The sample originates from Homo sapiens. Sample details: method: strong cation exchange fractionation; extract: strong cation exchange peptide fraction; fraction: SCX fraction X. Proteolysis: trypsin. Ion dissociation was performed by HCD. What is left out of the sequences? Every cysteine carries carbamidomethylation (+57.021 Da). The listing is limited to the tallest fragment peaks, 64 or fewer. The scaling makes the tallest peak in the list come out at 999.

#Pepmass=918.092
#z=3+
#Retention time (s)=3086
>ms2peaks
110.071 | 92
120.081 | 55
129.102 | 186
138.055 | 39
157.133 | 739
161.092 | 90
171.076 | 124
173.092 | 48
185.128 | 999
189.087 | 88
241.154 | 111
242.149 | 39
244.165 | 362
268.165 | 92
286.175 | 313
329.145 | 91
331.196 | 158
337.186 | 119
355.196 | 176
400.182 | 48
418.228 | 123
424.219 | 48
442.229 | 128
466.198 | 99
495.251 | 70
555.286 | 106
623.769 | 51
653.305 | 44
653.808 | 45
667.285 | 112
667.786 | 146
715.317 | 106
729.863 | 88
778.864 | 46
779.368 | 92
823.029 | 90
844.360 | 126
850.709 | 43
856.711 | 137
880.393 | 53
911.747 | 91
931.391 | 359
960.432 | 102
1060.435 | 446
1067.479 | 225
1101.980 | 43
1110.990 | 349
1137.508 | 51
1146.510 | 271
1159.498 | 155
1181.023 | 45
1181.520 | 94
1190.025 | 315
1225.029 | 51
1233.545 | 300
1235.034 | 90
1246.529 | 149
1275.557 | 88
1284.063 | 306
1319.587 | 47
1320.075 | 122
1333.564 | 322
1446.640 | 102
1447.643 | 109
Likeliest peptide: LATSSASSQSHTFISSVESECHSSPK via the M+1 peak
Confidence: 90%
Also possible: none close
Calculated monoisotopic mass: 2750.2454 Da
Share of listed intensity explained: 86%
Bonds covered: 19 of 25
Taxon: Homo sapiens
Measured neutral mass: 2751.254 Da (M+1 peak)
Interpreted peaks: 110.071 imm(H), 120.081 imm(F), 129.102 y1-H2O, 157.133 a2, 161.092 internal TS-CO, 171.076 internal TS-H2O, 173.092 internal AT, 185.128 b2, 189.087 internal TS, 244.165 y2, 268.165 b3-H2O, 286.175 b3, 331.196 y3, 355.196 b4-H2O, 418.228 y4, 442.229 b5-H2O, 466.198 y8(2+), 555.286 y5, 623.769 y11(2+), 653.305 b13(2+), 653.808 b13(2+) isotope, 667.285 y12(2+), 667.786 y12(2+) isotope, 715.317 y6, 844.360 y7, 911.747 precursor-H2O(3+), 931.391 y8, 1060.435 y9, 1067.479 y19(2+), 1101.980 y20-H2O(2+), 1110.990 y20(2+), 1137.508 y21-H2O(2+), 1146.510 y21(2+), 1159.498 y10, 1181.023 y22-H2O(2+), 1181.520 y22-NH3(2+), 1190.025 y22(2+), 1225.029 y23-NH3(2+), 1233.545 y23(2+), 1246.529 y11, 1275.557 y24-NH3(2+), 1284.063 y24(2+), 1319.587 y25(2+), 1333.564 y12, 1446.640 y13, 1447.643 y13 isotope